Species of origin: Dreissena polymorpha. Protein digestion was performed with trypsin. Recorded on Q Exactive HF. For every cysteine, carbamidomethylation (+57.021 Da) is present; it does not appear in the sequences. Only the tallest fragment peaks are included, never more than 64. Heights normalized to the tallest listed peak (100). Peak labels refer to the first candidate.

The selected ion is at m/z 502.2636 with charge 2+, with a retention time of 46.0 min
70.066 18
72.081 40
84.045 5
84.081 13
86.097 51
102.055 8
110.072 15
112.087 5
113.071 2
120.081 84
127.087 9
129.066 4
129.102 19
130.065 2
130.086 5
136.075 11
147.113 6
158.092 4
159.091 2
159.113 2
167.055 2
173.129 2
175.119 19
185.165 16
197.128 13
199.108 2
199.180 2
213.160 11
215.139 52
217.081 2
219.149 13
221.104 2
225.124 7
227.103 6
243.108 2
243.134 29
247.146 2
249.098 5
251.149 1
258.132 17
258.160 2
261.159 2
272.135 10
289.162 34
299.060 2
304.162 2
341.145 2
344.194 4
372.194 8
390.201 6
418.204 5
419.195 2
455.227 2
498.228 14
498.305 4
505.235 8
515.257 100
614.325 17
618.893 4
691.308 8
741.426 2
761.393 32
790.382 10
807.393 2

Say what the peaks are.
y4 (515.26), Imm-F (120.08), a2 (215.14), Imm-L/I (86.10), Imm-V (72.08), y2 (289.16), y6 (761.39), b2 (243.13), y1 (175.12), Imm-P (70.07), y5 (614.33), y4²⁺ (258.13), y4-NH3 (498.23), internal FV-CO (219.15), internal VP (197.13), y2-NH3 (272.14), a1 (102.06), b3-H2O (372.19), b2-H2O (225.12), b3 (390.20), internal PE (227.10), Imm-R-NH3 (112.09), Imm-E-H2O (84.05), y3 (418.20), internal FVP (344.19), y1-NH3 (158.09), internal PE-CO (199.11), internal PEN (341.15), internal LF (261.16), internal FV (247.15)

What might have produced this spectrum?
- ELFVPENR (confidence 99%)

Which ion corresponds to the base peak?
Peak m/z 515.257 -> y4: the last 4 residues (PENR), charge 1+.

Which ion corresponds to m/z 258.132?
m/z 258.132 represents y4²⁺, namely the last 4 residues (PENR), charge 2+.

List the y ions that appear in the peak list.
y1, y2, y3, y4, y5 and y6.